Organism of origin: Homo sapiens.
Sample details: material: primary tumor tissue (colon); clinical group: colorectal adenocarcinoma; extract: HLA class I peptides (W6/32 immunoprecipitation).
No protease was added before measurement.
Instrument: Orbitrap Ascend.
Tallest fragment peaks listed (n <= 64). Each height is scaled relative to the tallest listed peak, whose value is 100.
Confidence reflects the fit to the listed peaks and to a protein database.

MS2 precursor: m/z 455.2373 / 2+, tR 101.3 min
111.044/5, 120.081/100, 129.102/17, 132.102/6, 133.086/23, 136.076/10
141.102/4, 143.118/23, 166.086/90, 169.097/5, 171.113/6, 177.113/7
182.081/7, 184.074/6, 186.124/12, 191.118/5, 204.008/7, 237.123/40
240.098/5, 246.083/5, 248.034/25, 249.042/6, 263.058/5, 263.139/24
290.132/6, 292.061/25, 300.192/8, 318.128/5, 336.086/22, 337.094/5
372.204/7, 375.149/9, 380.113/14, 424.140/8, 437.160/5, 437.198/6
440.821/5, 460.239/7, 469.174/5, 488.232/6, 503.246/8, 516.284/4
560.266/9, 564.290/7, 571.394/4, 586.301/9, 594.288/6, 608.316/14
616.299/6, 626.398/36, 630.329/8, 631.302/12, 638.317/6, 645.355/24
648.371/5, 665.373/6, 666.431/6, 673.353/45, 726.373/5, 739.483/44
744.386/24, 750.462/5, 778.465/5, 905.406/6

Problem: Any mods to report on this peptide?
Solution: No, there is none to report.

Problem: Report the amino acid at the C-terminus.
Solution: Phenylalanine [F].

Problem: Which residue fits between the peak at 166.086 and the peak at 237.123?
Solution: The gap equals 71.037 and corresponds to alanine (A), which has a residue mass of 71.037.

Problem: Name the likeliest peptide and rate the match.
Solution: GKWMGIAF
Reliability: high
Other possibilities: none close

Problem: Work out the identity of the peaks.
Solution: 166.086 [y1]; 237.123 [y2]; 186.124 [b2]; 372.204 [b3]; 503.246 [b4]; 560.266 [b5]; 673.353 [b6]; 744.386 [b7]; 169.097 [b2-17]; 726.373 [b7-18]; 645.355 [a6]; 375.149 [WMG internal]; 488.232 [WMGI internal]; 120.081 [imm. F]

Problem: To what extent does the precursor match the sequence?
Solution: m/z (calc) = 455.2362; error = +2.4 ppm.

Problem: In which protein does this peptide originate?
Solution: Heterogeneous nuclear ribonucleoprotein U-like protein 1 (HNRNPUL1, Q9BUJ2), residues 349 to 356.

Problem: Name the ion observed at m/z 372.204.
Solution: m/z 372.204 = b3; the first 3 residues (GKW), charge 1+.

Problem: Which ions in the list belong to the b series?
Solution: b2, b3, b4, b5, b6 and b7.